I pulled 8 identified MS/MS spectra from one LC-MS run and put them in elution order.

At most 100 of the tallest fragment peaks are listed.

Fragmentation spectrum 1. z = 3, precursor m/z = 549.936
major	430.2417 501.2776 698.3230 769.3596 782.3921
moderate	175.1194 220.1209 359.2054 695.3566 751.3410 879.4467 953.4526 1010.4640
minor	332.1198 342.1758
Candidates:
#1 RPQGGSDAPSGHAAPSR (near certain, 99%)
Molecular formula: C66H106N26O24
Intensity explained: 98%
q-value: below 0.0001
From protein: Isoform 2 of Zinc finger protein 414 (ZNF414, Q96IQ9-2)
Residues: 299-315
Protein's organism: Homo sapiens
Neutral mass: 1646.786 Da
Order not shown by the fragments: R1-G4, G5-D7, P15-S16
Annotation:
b7	698.3230
y5	501.2776
y4	430.2417
b8	769.3596
y8	782.3921
b11	1010.4640
y7	695.3566
y1	175.1194
y3	359.2054
b10	953.4526
y9	879.4467
b4++	220.1209
b8-H2O	751.3410
y3-NH3	342.1758

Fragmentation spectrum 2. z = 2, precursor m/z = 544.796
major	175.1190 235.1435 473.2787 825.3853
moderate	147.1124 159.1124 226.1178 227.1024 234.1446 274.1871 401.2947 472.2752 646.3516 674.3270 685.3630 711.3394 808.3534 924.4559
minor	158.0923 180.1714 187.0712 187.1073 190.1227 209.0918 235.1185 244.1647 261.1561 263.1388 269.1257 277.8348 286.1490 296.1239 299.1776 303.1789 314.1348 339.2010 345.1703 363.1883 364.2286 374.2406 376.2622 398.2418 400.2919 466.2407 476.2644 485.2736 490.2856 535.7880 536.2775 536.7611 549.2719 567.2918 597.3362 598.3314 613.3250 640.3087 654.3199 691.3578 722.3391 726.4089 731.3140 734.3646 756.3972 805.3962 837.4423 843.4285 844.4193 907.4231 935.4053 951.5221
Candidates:
#1 HPQLHIESK (very likely, 90%)
Molecular formula: C48H77N15O14
Intensity explained: 11%
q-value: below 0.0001
Neutral mass: 1087.577 Da
Order not shown by the fragments: Q3-L4
Annotation:
b8-H2O	924.4559
y1	147.1124
y2	234.1446
b4	476.2644
b2	235.1185
y8	951.5221
b6	726.4089
b3-H2O	345.1703
b7-H2O	837.4423
p-H2O++	535.7880
p-NH3++	536.2775
y3	363.1883
b5	613.3250
Likely also present: YVNGSTYQR, 2+, precursor 544.27. Ions: y1 175.1190, b2 263.1388, y2 303.1789, y3 466.2407, y4 567.2918, y5 654.3199, y6 711.3394, y7 825.3853

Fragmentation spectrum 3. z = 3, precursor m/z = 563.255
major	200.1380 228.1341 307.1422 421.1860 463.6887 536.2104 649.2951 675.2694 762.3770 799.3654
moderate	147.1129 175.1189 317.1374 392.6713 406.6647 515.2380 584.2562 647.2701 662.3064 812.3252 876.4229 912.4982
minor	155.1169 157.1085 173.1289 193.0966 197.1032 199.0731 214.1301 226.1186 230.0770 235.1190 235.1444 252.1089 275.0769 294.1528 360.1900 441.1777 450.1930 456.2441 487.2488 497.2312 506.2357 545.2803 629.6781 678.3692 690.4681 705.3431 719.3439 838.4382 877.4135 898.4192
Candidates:
#1 RC(cam)PTC(cam)HNIIDNC(cam)K (near certain, 99%)
Molecular formula: C66H110N24O22S3
Intensity explained: 65%
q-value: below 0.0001
From protein: Cytosolic 5'-nucleotidase 3A (NT5C3A, Q9H0P0)
Residues: 102-114
Protein's organism: Homo sapiens
Neutral mass: 1686.743 Da
Order not shown by the fragments: R1-C2, P3-T4
Annotation:
b5	675.2694
b7++	463.6887
y5	649.2951
y4	536.2104
int. NI-CO	200.1380
int. NI	228.1341
y6	762.3770
y3	421.1860
y2	307.1422
y1	147.1129
a5	647.2701
b4	515.2380
y7	876.4229
b2	317.1374
b6	812.3252
b6++	406.6647
b4-H2O	497.2312
int. HN	252.1089
int. DN	230.0770
int. NIID	456.2441

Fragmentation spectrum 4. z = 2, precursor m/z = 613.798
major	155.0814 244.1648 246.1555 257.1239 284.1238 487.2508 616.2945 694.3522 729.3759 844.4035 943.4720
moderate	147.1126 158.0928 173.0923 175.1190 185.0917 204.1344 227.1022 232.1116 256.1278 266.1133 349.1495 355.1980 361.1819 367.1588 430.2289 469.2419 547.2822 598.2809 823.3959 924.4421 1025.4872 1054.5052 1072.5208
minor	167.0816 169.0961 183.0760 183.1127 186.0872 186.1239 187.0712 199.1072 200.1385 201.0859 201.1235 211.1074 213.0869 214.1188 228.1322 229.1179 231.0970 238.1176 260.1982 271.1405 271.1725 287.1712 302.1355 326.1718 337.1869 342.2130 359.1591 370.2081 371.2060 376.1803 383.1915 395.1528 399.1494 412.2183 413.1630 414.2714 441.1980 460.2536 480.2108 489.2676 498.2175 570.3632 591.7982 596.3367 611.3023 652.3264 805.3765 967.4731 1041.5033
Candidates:
#1 GPEVDIEGPEGK (near certain, 99%)
Molecular formula: C52H83N13O21
Intensity explained: 56%
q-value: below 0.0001
From protein: Neuroblast differentiation-associated protein AHNAK (AHNAK, Q09666)
Residues: 4490-4501
Protein's organism: Homo sapiens
Neutral mass: 1225.581 Da
Order not shown by the fragments: G1-P2, P9-E10
Annotation:
b3	284.1238
b2	155.0814
y8	844.4035
y5	487.2508
y9	943.4720
y6	616.2945
y7	729.3759
y10	1072.5208
a3	256.1278
y4	430.2289
int. PE	227.1022
y2	204.1344
a4	355.1980
b3-H2O	266.1133
y6-H2O	598.2809
y1	147.1126
y10-H2O	1054.5052
y5-H2O	469.2419
int. EV-CO	201.1235
y2-H2O	186.1239
int. PE-CO	199.1072
y4-H2O	412.2183
b5-H2O	480.2108
int. EG	187.0712
int. PEVD	441.1980
b5	498.2175
int. EV	229.1179
int. PEV	326.1718
b4	383.1915
b6	611.3023
int. EV-H2O	211.1074
int. EGPE	413.1630

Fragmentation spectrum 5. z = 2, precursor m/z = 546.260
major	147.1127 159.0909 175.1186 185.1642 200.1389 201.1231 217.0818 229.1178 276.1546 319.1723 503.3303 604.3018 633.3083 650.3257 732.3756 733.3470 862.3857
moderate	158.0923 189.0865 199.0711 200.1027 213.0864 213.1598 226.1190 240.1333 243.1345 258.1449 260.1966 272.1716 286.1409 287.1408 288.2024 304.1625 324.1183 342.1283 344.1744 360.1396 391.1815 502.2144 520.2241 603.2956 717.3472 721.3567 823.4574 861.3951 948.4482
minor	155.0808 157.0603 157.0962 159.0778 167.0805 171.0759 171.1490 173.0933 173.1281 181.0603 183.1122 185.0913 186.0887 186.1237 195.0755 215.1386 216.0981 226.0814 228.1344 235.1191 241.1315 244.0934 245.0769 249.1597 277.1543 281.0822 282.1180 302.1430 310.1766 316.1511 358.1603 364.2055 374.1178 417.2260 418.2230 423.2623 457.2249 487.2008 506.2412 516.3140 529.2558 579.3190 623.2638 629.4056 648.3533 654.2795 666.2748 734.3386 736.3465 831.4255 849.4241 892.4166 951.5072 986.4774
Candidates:
#1 (ac)-TSEVIEDEK (near certain, 99%)
Molecular formula: C45H74N10O21
Intensity explained: 23%
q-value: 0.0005
From protein: N-terminal Xaa-Pro-Lys N-methyltransferase 1 (NTMT1, Q9BV86)
Residues: 2-10
Protein's organism: Homo sapiens
Neutral mass: 1090.505 Da
Order not shown by the fragments: S2-E3
Annotation:
y5	633.3083
y6	732.3756
y1	147.1127
y2	276.1546
y4	520.2241
b3-H2O	342.1283
y3	391.1815
y2-H2O	258.1449
b2-H2O	213.0864
y4-H2O	502.2144
b3	360.1396
y8	948.4482
int. IED	358.1603
int. VIED	457.2249
int. SEV	316.1511
int. IEDE	487.2008
int. EDE	374.1178

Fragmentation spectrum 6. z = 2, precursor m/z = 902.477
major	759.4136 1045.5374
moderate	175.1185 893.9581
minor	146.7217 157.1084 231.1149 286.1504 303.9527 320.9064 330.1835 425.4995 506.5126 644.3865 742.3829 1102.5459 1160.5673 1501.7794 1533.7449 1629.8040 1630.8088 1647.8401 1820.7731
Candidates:
#1 RNFILDQTNVSAAAQR (very likely, 90%)
Molecular formula: C76H126N26O25
Intensity explained: 83%
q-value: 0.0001
From protein: Heterogeneous nuclear ribonucleoprotein U (HNRNPU, Q00839)
Residues: 575-590
Protein's organism: Homo sapiens
Neutral mass: 1802.939 Da
Order not shown by the fragments: N2-L5, Q7-A14
Annotation:
b6	759.4136
y10	1045.5374
y1	175.1185
p-NH3++	893.9581
b6-NH3	742.3829
y15-NH3	1630.8088
y1-H2O	157.1084
y15	1647.8401
b5	644.3865
b14	1501.7794
y11	1160.5673
y2-NH3	286.1504

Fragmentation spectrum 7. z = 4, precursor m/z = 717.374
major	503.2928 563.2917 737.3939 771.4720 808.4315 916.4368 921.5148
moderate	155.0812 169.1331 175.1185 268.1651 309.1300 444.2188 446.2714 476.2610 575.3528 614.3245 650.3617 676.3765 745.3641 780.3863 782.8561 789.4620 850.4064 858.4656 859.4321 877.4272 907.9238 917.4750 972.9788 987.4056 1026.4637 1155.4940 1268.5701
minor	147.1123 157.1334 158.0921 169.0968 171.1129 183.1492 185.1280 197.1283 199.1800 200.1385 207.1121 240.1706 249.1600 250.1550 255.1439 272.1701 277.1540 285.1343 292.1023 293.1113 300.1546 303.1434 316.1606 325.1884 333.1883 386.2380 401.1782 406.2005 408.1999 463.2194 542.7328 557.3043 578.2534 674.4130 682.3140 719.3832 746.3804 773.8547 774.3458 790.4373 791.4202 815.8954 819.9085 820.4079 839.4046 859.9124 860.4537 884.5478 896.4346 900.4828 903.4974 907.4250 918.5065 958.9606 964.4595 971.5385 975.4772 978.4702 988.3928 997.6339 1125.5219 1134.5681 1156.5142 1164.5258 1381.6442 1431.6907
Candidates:
#1 LYVELHRGEELGGGQDPVQLLSGFPR (very likely, 90%)
Molecular formula: C128H200N36O39
Intensity explained: 18%
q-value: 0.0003
From protein: UBX domain-containing protein 1 (UBXN1, Q04323)
Residues: 241-266
Protein's organism: Homo sapiens
Neutral mass: 2865.467 Da
Order not shown by the fragments: L1-Y2, V3-Q15, P17-Q19, G23-F24
Annotation:
b6-H2O	737.3939
y5	563.2917
b16++	877.4272
y1	175.1185
y6	676.3765
y7	789.4620
y4	476.2610
y2	272.1701
a2	249.1600
b2	277.1540
b15++ isotope	820.4079
y8-NH3	900.4828
y2-NH3	255.1439
b15++	819.9085
y1-NH3	158.0921
Likely also present: GPLPLSSQHRGDADQASNILASFGLSAR, 4+, precursor 717.12. Ions: b2 155.0812, b3 268.1651, y3 333.1883, y4 446.2714, y5 503.2928, y6 650.3617, y8 808.4315, y9 921.5148, b14 1431.6907

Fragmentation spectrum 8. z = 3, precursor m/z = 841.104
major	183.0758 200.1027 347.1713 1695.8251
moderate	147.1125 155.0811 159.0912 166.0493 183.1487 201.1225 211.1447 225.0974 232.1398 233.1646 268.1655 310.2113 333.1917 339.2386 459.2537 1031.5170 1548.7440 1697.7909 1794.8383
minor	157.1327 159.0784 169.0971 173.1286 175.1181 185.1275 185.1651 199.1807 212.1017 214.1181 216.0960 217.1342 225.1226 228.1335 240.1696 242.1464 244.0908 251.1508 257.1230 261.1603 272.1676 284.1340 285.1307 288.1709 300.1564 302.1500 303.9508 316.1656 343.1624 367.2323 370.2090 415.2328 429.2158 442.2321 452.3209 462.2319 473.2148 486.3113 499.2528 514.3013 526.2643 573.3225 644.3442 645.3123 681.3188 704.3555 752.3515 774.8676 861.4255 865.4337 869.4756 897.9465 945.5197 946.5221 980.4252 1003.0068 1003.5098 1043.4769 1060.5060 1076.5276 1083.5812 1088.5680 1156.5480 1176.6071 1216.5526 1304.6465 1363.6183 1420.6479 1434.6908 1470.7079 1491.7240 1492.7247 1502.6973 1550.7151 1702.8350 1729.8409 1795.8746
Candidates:
#1 AQFIGPLVFGGMNLTRDELEWK (near certain, 99%)
Molecular formula: C116H177N29O32S
Intensity explained: 60%
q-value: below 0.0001
From protein: Phosducin-like protein 3 (PDCL3, Q9H2J4)
Residues: 176-197
Protein's organism: Homo sapiens
Neutral mass: 2520.290 Da
Order not shown by the fragments: A1-Q2, P6-L7, M12-L14, T15-D17, E18-L19
Annotation:
b2	200.1027
b3	347.1713
y14	1695.8251
b2-NH3	183.0758
y2	333.1917
int. IGP	268.1655
Imm-W	159.0912
int. PL	211.1447
y13	1548.7440
int. FI-CO	233.1646
int. GP	155.0811
y18++	1031.5170
y1	147.1125
int. PL-CO	183.1487
int. PLV	310.2113
y17++ isotope	1003.5098
y5	704.3555
int. FIGP	415.2328
int. NL	228.1335
int. FI	261.1603
int. GPLV	367.2323
y8	1076.5276
y17++	1003.0068
y3	462.2319
y12 isotope	1492.7247
y15++	897.9465
y11	1434.6908
y12	1491.7240
y13++	774.8676
y2-NH3	316.1656
int. LEW	429.2158
int. PLVFG	514.3013

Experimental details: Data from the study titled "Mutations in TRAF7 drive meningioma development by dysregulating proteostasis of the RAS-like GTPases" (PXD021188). The sample under study is from Homo sapiens. Conditions of this sample: material: primary meningeal cells; extract: tryptic digest, total proteome. The protease used was trypsin. The mass spectrometer was Q Exactive HF.